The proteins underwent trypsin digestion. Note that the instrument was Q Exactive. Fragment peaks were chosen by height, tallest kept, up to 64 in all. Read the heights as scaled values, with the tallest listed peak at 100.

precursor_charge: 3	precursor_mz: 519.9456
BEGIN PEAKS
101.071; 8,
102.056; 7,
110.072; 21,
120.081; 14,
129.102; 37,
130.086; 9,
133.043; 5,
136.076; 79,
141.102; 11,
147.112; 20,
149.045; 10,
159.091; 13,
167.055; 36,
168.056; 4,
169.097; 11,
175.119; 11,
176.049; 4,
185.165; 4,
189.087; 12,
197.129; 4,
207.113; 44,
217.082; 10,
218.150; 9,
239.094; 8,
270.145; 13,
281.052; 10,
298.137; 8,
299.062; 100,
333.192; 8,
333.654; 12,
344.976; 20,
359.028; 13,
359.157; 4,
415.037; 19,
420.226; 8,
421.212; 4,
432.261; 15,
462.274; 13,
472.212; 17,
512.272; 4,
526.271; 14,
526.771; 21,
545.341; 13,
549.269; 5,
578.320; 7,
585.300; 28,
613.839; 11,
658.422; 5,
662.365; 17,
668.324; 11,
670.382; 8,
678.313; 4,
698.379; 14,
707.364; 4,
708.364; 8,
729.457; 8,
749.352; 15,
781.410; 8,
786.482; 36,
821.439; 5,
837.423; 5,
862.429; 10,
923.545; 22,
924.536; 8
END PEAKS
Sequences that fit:
1. AYPATMHGALLSGLR [0.99]
Precursor error: +1.1 ppm; Matched intensity: 33%; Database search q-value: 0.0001; Precursor neutral mass: 1556.815 Da
Marked peaks:
mz,ion
136.076,Y immonium
207.113,a2
786.482,y8
923.545,y9
110.072,H immonium
662.365,y13^2
432.261,y4
545.341,y5
462.274,y9^2
270.145,int(PAT)
175.119,y1
613.839,y12^2
729.457,y7
578.320,y11^2
658.422,y6